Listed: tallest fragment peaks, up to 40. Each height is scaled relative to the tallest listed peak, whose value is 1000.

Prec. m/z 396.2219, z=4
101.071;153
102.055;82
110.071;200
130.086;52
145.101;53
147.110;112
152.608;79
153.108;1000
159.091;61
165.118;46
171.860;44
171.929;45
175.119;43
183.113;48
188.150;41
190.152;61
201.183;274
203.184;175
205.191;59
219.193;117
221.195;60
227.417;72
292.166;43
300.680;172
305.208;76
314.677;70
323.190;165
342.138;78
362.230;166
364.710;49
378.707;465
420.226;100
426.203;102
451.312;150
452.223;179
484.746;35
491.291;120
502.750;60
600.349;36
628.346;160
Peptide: [iTRAQ8plex]-WHQM[Oxidation]EVK[iTRAQ8plex]
Conf.: good, 95%
PTMs: an iTRAQ 8-plex tag on the N-terminus, oxidation on M4 and an iTRAQ 8-plex tag on K7
Elemental formula: C57[13C]14H112N18[15N]2O18S
Calculated mass: 1580.8595 Da
Precursor error: -0.6 ppm
Intensity explained: 34%
Bond coverage: 5 of 6
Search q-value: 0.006
Measured neutral mass: 1580.858 Da
Order taken from the database: E5-V6
Peak labels: 101.071: imm. Q, 102.055: imm. E, 110.071: imm. H, 159.091: imm. W, 305.208: tag ion, 314.677: b2^2, 378.707: b3^2, 451.312: y1, 452.223: b4^2, 491.291: b1, 600.349: a2, 628.346: b2

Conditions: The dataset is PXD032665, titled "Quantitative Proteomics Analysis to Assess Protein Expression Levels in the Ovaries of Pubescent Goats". In terms of species, the sample is from Capra hircus. Sample details: strain: Anhui white goat; material: ovary; itraq mix: prepubertal and pubertal ovaries. The enzyme used for digestion was trypsin. Measured on Q Exactive HF.